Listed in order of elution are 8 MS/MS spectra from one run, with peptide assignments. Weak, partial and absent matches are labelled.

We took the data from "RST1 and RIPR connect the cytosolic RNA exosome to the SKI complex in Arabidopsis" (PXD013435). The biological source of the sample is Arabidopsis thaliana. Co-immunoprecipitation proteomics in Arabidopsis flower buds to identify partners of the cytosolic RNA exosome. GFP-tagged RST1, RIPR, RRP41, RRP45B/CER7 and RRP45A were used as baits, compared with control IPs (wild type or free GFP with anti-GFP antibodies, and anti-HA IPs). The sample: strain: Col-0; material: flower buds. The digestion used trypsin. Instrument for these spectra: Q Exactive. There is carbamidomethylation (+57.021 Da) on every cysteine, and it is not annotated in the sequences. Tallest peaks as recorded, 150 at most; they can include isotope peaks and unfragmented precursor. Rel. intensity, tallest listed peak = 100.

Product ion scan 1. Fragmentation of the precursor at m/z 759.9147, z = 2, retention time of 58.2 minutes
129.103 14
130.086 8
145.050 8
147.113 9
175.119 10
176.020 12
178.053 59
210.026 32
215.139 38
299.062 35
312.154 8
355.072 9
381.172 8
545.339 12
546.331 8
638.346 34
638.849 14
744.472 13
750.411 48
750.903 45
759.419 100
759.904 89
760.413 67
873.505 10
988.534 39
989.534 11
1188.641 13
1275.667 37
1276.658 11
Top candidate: ELSSLDEAKLKER isolated at M+1
ID confidence: 0.99
PTMs: none; Elemental formula: C64H112N18O24; Calculated mass: 1516.8097 Da; Matched intensity: 41%; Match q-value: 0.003; Observed mass: 1517.815 Da (M+1 peak)
Fragment matches:
750.411,precursor-H2O^2
750.903,precursor-NH3^2
988.534,y8
215.139,a2
1275.667,y11
638.346,y11^2
638.849,y11^2 13C
744.472,y6
1188.641,y10
545.339,y4
989.534,y8 13C
175.119,y1
873.505,y7
312.154,b3-H2O

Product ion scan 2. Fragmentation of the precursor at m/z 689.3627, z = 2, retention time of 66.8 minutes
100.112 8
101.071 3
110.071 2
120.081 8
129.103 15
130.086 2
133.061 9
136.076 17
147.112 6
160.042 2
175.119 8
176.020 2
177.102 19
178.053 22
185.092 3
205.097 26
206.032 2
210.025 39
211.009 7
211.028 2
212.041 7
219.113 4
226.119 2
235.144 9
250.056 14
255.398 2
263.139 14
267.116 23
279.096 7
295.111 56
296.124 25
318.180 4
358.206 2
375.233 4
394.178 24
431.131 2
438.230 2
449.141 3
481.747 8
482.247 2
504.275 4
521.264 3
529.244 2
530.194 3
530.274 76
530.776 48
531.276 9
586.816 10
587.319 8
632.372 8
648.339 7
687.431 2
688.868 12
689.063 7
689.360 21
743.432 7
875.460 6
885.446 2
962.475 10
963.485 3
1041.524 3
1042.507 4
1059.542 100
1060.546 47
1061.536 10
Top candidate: GFIPSNEKESLR isolated at M+1
ID confidence: 0.99
PTMs: none; Elemental formula: C60H97N17O20; Calculated mass: 1375.7096 Da; Matched intensity: 51%; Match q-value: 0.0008; Observed mass: 1376.711 Da (M+1 peak)
Fragment matches:
1059.542,y9
530.274,y9^2
530.776,y9^2 13C
1060.546,y9 13C
205.097,b2
177.102,a2
962.475,y8
586.816,y10^2
531.276,y9^2 13C2
632.372,y5
175.119,y1
481.747,y8^2
120.081,imm F
587.319,y10^2 13C
875.460,y7
318.180,b3
1042.507,y9-NH3
504.275,y4
375.233,y3
963.485,y8 13C
185.092,int. PS
1041.524,y9-H2O
521.264,y9-H2O^2
438.230,y7^2
358.206,y3-NH3
482.247,y8^2 13C

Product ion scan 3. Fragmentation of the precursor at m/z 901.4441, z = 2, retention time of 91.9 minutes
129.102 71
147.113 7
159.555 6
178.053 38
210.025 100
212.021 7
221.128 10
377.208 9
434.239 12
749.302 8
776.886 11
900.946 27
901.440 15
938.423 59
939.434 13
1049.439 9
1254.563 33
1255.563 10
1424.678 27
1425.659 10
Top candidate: TFKGITSQPFGMETEK isolated at M+1
ID confidence: 0.90
PTMs: none; Elemental formula: C80H125N19O26S; Calculated mass: 1799.8764 Da; Matched intensity: 63%; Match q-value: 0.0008; Observed mass: 1800.874 Da (M+1 peak)
Fragment matches:
129.102,y1-H2O
938.423,y8
1254.563,y11
900.946,precursor^2
1424.678,b13
901.440,precursor^2 13C
939.434,y8 13C
434.239,b4
776.886,y14^2
1255.563,y11 13C
221.128,a2
377.208,y3
147.113,y1

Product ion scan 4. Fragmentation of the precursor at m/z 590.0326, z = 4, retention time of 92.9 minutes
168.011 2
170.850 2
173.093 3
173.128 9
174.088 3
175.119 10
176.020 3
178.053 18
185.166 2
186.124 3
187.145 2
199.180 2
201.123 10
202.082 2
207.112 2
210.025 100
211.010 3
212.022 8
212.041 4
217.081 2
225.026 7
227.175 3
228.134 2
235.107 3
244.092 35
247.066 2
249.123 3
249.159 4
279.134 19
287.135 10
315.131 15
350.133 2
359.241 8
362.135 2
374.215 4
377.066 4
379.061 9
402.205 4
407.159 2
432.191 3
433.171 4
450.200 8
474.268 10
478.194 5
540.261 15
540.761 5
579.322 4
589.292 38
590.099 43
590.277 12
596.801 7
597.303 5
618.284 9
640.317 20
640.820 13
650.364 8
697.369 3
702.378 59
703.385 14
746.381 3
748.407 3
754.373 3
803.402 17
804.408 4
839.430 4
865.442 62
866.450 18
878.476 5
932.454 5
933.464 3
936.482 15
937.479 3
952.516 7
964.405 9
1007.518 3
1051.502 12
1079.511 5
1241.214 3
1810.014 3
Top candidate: NSFKEDENLSLFEGKEDAQR isolated at M+1
ID confidence: 0.95
PTMs: none; Elemental formula: C100H154N28O38; Calculated mass: 2355.0979 Da; Matched intensity: 17%; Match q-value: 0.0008; Observed mass: 2356.101 Da (M+1 peak)
Fragment matches:
640.317,y11^2
803.402,y7
540.261,y9^2
640.820,y11^2 13C
175.119,y1
618.284,y5
964.405,b8
596.801,y10^2
540.761,y9^2 13C
1079.511,y9
597.303,y10^2 13C
402.205,y7^2
374.215,y3
804.408,y7 13C
174.088,a2
746.381,y6
202.082,b2

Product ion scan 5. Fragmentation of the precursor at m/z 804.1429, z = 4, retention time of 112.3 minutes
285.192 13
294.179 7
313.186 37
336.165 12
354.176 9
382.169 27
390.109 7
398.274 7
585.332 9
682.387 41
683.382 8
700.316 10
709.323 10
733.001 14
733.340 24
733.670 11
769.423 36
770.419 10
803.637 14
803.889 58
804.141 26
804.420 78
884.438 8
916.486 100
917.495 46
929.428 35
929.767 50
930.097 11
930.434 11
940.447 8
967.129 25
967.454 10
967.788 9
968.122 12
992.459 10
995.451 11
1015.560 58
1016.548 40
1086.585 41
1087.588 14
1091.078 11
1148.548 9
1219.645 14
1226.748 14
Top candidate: GAALLHEEGAREVYACCTHAVFSPPAIER isolated at M+2
ID confidence: 0.90
PTMs: only the fixed ones; Elemental formula: C139H215N41O43S2; Calculated mass: 3210.5339 Da; Matched intensity: 69%; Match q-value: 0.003; Observed mass: 3212.542 Da (M+2 peak)
Fragment matches:
916.486,y8
803.889,precursor^4 13C
1015.560,y9
929.767,y24^3 13C
917.495,y8 13C
1086.585,y10
682.387,y6
313.186,b4
769.423,y7
929.428,y24^3
804.141,precursor^4 13C2
967.129,y25^3
733.340,b20^3 13C
733.001,b20^3
1087.588,y10 13C
803.637,precursor^4
285.192,a4
930.097,y24^3 13C2
733.670,b20^3 13C2
930.434,y24^3 13C3
709.323,b19^3
770.419,y7 13C
585.332,y5
1148.548,b21^2

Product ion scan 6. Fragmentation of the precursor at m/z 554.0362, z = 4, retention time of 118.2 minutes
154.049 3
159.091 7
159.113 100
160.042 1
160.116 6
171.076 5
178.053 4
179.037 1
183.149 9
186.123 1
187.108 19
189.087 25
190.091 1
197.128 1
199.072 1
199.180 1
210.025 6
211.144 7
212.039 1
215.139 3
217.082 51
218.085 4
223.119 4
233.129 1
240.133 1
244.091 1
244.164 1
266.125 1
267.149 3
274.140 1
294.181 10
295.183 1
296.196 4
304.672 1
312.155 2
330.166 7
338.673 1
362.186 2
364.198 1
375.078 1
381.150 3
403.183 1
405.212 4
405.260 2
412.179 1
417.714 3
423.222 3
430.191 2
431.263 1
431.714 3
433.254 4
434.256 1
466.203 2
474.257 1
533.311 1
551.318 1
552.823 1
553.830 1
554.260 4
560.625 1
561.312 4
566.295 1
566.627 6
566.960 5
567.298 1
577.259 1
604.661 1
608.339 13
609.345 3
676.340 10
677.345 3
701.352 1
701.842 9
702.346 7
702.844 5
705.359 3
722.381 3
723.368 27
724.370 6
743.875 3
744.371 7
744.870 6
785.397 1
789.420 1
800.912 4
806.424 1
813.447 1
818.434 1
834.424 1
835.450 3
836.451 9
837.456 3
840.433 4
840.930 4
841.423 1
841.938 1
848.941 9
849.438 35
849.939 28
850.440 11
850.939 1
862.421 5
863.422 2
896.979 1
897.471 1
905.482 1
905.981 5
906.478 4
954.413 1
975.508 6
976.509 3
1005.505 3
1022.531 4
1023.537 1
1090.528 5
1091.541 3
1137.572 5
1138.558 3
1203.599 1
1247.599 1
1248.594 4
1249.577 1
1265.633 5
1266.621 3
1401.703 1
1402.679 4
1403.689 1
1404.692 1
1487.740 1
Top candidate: none found
Observed mass: 2212.116 Da

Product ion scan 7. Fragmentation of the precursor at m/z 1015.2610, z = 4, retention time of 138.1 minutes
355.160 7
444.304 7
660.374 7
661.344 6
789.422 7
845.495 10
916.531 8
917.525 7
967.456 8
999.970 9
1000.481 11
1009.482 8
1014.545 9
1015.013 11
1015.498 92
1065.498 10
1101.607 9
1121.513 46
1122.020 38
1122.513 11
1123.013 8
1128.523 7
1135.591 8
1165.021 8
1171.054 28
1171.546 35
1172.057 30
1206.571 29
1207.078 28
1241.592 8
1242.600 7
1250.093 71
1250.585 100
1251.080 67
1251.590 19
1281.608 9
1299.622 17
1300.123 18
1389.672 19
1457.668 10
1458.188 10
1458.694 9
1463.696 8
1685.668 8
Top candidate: LIKPYMVAVQSNNVSAVNEALNEIYAEEEDYDRLR isolated at M+2
ID confidence: 0.65
Alternative assignments: LIKPYMVAVQSNN[Deamidated]VSAVNEALNEIYAEEEDYDRLR isolated at M+1 (confidence 0.10); LIKPYMVAVQSN[Deamidated]NVSAVNEALNEIYAEEEDYDRLR isolated at M+1 (confidence 0.10)
A deamidated peptide is hard to tell from a heavier isotope of the unmodified one.
Observed mass: 4057.015 Da (M+2 peak)
Fragment matches (best match):
1250.585,y21^2 13C
1250.093,y21^2
1251.080,y21^2 13C2
1121.513,y18^2
1122.020,y18^2 13C
1171.546,y19^2 13C
1172.057,y19^2 13C2
1206.571,y20^2
1207.078,y20^2 13C
1171.054,y19^2
1251.590,y21^2 13C3
1300.123,y22^2 13C
1299.622,y22^2
1122.513,y18^2 13C2
845.495,b7
999.970,y16^2
1123.013,y18^2 13C3
916.531,b8
444.304,y3

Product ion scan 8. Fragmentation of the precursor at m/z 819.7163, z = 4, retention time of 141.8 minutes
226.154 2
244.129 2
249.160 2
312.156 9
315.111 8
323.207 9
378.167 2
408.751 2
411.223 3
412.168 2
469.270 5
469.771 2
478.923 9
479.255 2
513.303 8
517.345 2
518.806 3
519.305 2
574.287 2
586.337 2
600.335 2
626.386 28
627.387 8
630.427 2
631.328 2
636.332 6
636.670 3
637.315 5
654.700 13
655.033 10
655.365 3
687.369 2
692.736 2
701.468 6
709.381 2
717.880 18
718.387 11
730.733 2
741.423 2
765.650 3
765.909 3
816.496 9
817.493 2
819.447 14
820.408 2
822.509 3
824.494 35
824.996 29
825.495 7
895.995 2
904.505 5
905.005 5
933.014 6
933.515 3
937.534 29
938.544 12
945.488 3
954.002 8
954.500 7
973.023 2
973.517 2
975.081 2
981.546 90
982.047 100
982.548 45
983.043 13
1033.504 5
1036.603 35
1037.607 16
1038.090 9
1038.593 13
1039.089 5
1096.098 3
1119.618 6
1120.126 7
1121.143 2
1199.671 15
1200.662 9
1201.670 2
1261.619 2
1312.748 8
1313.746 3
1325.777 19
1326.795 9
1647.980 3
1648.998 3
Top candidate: GVDKLIPVDVYLPGCPPKPEAVIDAITKLR isolated at M+2
ID confidence: 0.99
PTMs: only the fixed ones; Elemental formula: C150H249N37O42S; Calculated mass: 3272.8207 Da; Matched intensity: 83%; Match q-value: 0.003; Protein match: NAD(P)H-quinone oxidoreductase subunit K, chloroplastic (ndhK, P56756); Observed mass: 3274.836 Da (M+2 peak)
Fragment matches:
982.047,y18^2 13C
981.546,y18^2
982.548,y18^2 13C2
824.494,y15^2
1036.603,b10
824.996,y15^2 13C
937.534,b9
626.386,b6
1325.777,y12
1037.607,b10 13C
1199.671,b11
983.043,y18^2 13C3
1038.593,y19^2 13C
654.700,y18^3
938.544,b9 13C
655.033,y18^3 13C
312.156,int. PVD
323.207,int. PPK
1038.090,y19^2
816.496,y7
1312.748,b12
315.111,int. PGC
513.303,b5
627.387,b6 13C
825.495,y15^2 13C2
1120.126,y20^2 13C
1119.618,y20^2
701.468,y6
933.014,y17^2
904.505,y16^2
905.005,y16^2 13C
1039.089,y19^2 13C2
469.270,b9^2
637.315,int. PGCPPK
655.365,y18^3 13C2
822.509,b8
933.515,y17^2 13C
411.223,int. PVDV
518.806,b10^2
1313.746,b12 13C
1647.980,y15
687.369,int. PVDVYL
600.335,b11^2
630.427,y5
574.287,int. PVDVY
244.129,a3
973.517,y18-NH3^2 13C
895.995,y16-NH3^2
519.305,b10^2 13C
817.493,y7 13C
973.023,y18-NH3^2
408.751,y7^2
378.167,int. DVY
226.154,int. PK
517.345,y4
469.771,b9^2 13C